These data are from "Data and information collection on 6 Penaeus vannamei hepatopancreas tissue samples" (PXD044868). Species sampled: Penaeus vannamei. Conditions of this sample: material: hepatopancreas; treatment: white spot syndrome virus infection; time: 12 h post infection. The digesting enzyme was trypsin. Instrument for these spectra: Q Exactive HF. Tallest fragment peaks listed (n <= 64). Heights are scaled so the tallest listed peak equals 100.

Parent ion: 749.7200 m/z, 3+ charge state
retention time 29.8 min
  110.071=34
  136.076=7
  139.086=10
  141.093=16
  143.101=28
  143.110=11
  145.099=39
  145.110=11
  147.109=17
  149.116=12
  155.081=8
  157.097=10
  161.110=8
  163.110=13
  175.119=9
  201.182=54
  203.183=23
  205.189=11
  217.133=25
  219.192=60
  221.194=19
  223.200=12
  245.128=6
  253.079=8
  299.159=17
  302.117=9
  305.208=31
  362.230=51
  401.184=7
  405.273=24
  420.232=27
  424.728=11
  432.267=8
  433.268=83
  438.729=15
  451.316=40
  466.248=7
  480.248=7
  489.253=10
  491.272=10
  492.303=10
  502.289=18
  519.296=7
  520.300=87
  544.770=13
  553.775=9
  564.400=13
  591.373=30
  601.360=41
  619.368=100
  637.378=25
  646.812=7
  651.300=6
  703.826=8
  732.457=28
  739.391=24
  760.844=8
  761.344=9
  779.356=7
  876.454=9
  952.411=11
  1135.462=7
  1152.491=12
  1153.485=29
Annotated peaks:
451.316 → y1 +K(+304.21)
564.400 → y2 +I
739.391 → b4
876.454 → b5 +H
438.729 → b5^2
489.253 → b6^2 +T
553.775 → b7^2 +E
646.812 → b9^2 +EG
703.826 → b10^2 +N
760.844 → b11^2 +N
480.248 → b6-18^2
544.770 → b7-18^2
110.071 → imm(H)
136.076 → imm(Y)
761.344 → b11^2 13C
Proposed sequence: (+304.21)-FTGEHTEEGNNYIK(+304.21) 0.99
Modifications: an iTRAQ 8-plex tag on the N-terminus and an iTRAQ 8-plex tag on K14; Formula: C85[13C]14H151N25[15N]2O32; Theoretical neutral mass: 2246.1429 Da; Bonds covered: 9 of 13; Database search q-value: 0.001; From protein: Mitochondrial potassium channel ATP-binding subunit (C7M84_001744, A0A423TSW4); Organism: Penaeus vannamei; Neutral mass: 2246.138 Da